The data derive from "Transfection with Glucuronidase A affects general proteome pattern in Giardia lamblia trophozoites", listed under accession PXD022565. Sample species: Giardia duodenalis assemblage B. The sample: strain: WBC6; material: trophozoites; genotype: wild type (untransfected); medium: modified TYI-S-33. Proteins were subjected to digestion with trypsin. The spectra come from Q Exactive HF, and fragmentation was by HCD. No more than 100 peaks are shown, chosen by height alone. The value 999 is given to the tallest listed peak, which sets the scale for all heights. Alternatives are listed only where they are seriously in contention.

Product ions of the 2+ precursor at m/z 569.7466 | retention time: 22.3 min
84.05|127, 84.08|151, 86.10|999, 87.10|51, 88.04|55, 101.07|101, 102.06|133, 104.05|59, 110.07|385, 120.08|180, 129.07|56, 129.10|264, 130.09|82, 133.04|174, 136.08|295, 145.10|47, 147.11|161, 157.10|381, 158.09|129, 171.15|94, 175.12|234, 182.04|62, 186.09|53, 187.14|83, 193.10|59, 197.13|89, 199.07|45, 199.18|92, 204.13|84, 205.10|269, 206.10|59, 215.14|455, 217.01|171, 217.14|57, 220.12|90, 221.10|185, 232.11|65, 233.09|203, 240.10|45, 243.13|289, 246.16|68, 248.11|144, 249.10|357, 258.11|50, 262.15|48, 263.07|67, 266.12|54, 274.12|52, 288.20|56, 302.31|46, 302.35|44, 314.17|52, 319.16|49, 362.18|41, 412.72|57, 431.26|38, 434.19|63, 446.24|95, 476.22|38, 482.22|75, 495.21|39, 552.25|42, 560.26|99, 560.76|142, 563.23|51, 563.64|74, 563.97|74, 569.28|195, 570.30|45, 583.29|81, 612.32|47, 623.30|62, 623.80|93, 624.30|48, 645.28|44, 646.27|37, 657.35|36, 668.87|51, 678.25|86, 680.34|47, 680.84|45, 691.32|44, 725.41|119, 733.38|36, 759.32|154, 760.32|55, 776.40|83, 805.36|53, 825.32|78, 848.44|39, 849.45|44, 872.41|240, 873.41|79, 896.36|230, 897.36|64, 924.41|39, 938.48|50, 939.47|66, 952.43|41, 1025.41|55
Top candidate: LEAFDEDDGK
Confidence in the match: 99%
Modified residues: none; Formula: C48H71N11O21; Monoisotopic mass: 1137.4826 Da; Precursor error: -3.5 ppm; Matched intensity: 33%; Observed mass: 1137.479 Da
What each peak is: y1 +K = 147.11; y2 +G = 204.13; y3 +D = 319.16; y4 +D = 434.19; y5 +E = 563.23; y6 +D = 678.25; y7 +F = 825.32; y8 +A = 896.36; y9 +E = 1025.41; b2 +LE = 243.13; b3 +A = 314.17; y1-H2O = 129.10; y1-NH3 = 130.09; a2 = 215.14; imm(E-H2O) = 84.05; imm(K-NH3) = 84.08; imm(L/I) = 86.10; imm(D) = 88.04; imm(E) = 102.06; imm(F) = 120.08; imm(L/I) 13C = 87.10
Another precursor seems to contribute: QHLNYFC[Carbamidomethyl]R [z=2] - y1 = 175.12; b2 = 266.12; y3 = 482.22; y4 = 645.28; y5 = 759.32; y6 = 872.41